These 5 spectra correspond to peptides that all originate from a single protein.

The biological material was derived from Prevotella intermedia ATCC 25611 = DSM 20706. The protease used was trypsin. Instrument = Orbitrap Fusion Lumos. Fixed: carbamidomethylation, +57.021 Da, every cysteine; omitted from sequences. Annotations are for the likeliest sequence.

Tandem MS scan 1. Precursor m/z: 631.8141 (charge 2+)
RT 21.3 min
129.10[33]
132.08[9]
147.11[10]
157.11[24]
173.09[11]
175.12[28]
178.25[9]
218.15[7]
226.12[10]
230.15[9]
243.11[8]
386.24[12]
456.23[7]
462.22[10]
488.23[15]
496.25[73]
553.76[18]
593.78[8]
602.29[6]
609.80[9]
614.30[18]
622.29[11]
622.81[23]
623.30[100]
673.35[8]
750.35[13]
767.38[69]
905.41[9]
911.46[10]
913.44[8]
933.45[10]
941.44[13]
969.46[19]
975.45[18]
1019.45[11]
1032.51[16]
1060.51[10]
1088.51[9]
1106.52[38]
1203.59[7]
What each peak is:
y1 175.12
y4 496.25
y9 969.46
y10 1106.52
y10++ 553.76
b7 767.38
b9 941.44
b10 1088.51
y1-H2O 157.11
b7-NH3 750.35
b9-H2O++ 462.22
a9 913.44
a10 1060.51
precursor-H2O++ 622.81
precursor-NH3++ 623.30
Proposed peptide: RHGLSTDSSFR
Certainty: near certain, 99%

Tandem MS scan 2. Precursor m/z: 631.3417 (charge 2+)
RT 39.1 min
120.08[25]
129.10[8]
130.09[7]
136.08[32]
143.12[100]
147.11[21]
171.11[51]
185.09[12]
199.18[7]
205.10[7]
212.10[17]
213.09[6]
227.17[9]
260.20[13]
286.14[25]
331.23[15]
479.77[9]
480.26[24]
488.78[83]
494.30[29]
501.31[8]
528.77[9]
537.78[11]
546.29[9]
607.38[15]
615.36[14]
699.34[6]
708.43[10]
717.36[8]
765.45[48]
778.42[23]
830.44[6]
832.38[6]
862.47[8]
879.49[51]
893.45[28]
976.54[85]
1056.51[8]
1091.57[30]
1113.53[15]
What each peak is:
y1 147.11
y2 260.20
y3 331.23
y4 494.30
y5 607.38
y6 708.43
y7 765.45
y8 879.49
y9 976.54
y9++ 488.78
y10 1091.57
y10++ 546.29
b2 171.11
b3 286.14
y1-H2O 129.10
y1-NH3 130.09
y8-NH3 862.47
y9-H2O++ 479.77
y9-NH3++ 480.26
y10-NH3++ 537.78
a2 143.12
int. DP-CO 185.09
int. PN 212.10
int. DP 213.09
Imm-Y 136.08
Proposed peptide: GIDPNGTIYALK
Certainty: near certain, 99%
Probably mixed in: FGYDYNLNVR, charge 2, m/z 630.80; its peaks: b2 205.10, y4 501.31, y5 615.36, y6 778.42, y7 893.45, y8 1056.51, y9 1113.53

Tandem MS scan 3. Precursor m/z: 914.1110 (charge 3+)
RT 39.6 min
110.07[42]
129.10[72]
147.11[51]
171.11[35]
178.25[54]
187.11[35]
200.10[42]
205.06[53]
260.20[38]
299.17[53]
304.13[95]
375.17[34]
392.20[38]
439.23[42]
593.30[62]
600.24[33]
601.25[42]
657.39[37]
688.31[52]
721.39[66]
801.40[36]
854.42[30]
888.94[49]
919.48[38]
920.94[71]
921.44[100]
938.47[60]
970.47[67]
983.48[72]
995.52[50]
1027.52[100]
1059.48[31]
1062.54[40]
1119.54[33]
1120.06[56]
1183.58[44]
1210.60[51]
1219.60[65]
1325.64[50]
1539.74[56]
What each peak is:
y1 147.11
y2 260.20
y5 593.30
y6 721.39
y8 983.48
y10 1210.60
y13 1539.74
y16++ 920.94
y17++ 970.47
y19++ 1062.54
y20++ 1119.54
y21++ 1183.58
b3 304.13
b4 375.17
b7 688.31
b8 801.40
y6-CH4SO 657.39
y8-CH4SO 919.48
y16-CH4SO++ 888.94
y17-CH4SO++ 938.47
b5-CH4SO 439.23
b6-NH3 600.24
a2 129.10
int. VA 171.11
int. AQ 200.10
int. GM[+15.9949] 205.06
int. NAL 299.17
y16++ isotope 921.44
Proposed peptide: VGM[+15.9949]AQNALVAETSQNNIFDKGM[+15.9949]ELK
Certainty: near certain, 99%

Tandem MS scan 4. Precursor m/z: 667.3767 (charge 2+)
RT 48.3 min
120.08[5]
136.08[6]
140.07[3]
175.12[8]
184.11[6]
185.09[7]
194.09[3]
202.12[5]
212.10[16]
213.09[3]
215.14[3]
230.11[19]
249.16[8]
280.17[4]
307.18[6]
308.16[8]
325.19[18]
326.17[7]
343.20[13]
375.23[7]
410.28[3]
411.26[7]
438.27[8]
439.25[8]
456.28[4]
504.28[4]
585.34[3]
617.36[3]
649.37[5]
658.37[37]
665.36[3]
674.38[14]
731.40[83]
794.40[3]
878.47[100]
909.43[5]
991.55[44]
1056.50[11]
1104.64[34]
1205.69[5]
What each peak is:
y1 175.12
y3 375.23
y4 504.28
y5 617.36
y6 674.38
y7 731.40
y8 878.47
y9 991.55
y10 1104.64
y11 1205.69
b2 230.11
b3 343.20
b4 456.28
b2-H2O 212.10
b2-NH3 213.09
b3-H2O 325.19
b3-NH3 326.17
b4-H2O 438.27
b4-NH3 439.25
b5-H2O 585.34
a2 202.12
precursor-H2O++ 658.37
int. TL 215.14
Imm-F 120.08
Proposed peptide: QTLLFGGLESIR
Certainty: near certain, 99%
Probably mixed in: LYFDELTFER, charge 2, m/z 666.83; its peaks: y5 665.36, y6 794.40, y7 909.43, y8 1056.50

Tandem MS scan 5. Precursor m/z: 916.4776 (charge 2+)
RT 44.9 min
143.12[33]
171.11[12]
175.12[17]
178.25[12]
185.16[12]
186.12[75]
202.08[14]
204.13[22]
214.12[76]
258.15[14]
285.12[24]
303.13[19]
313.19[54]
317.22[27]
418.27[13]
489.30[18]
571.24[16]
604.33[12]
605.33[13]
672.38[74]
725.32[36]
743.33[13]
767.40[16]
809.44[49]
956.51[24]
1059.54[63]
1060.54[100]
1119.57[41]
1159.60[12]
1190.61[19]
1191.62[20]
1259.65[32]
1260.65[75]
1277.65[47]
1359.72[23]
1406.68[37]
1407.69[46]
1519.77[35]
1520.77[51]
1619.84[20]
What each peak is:
y1 175.12
y5 672.38
y6 809.44
y7 956.51
y8 1119.57
y9 1190.61
y10 1277.65
y11 1406.68
y12 1519.77
b2 214.12
b3 313.19
a2 186.12
y9 isotope 1191.62
y11 isotope 1407.69
y12 isotope 1520.77
Proposed peptide: NVVLESAYFHPTWIR
Certainty: near certain, 99%

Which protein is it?
Phenylalanine--tRNA ligase beta subunit (pheT, A0A2A6EHW7).

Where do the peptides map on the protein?
NVVLESAYFHPTWIR (343-357), RHGLSTDSSFR (362-372), GIDPNGTIYALK (376-387), QTLLFGGLESIR (565-576), VGMAQNALVAETSQNNIFDKGMELK (653-677).

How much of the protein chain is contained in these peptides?
75 of its 822 residues (9%).